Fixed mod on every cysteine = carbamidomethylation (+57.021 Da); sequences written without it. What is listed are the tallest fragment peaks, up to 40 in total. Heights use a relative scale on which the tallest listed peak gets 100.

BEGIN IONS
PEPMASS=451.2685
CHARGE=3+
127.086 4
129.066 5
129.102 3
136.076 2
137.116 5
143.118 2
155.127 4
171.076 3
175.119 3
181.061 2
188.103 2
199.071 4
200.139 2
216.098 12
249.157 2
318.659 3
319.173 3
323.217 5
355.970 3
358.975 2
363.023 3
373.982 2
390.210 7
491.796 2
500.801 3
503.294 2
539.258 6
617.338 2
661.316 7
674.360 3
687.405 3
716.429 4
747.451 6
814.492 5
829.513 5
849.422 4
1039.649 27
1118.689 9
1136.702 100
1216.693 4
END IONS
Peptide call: TNPPLIQEK(+8)PAK(+8)
Certainty: confident, 99%
Runners-up: nothing close
Mods: a heavy SILAC label on K9 and a heavy SILAC label on K12 | Formula: C48[13C]12H102N12[15N]4O18 | Calculated monoisotopic mass: 1350.7842 Da | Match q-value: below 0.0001 | Taxon: Homo sapiens | Precursor neutral mass: 1350.784 Da | Stretches of unproven order: T1-N2, P4-L5, Q7-K9, P10-A11
Explained peaks:
ion	m/z
y1	155.127
y3	323.217
y6	716.429
y7	829.513
y9	1039.649
y10	1136.702
b2	216.098
y1-H2O	137.116
y10-H2O	1118.689
b2-NH3	199.071
a2	188.103

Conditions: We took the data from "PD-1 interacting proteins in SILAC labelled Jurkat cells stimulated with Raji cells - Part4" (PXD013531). This one is from Homo sapiens. Sample conditions: strain: Jurkat T cells with heavy-labelled Raji B cells; material: PD-1-OST affinity-purified complexes from cell lysate; extract: Strep-Tactin affinity purification. Proteolysis was carried out with trypsin. MS/MS acquired on Orbitrap Fusion Lumos. Processing: isotope clusters collapsed and converted to charge 1; other peaks left as measured.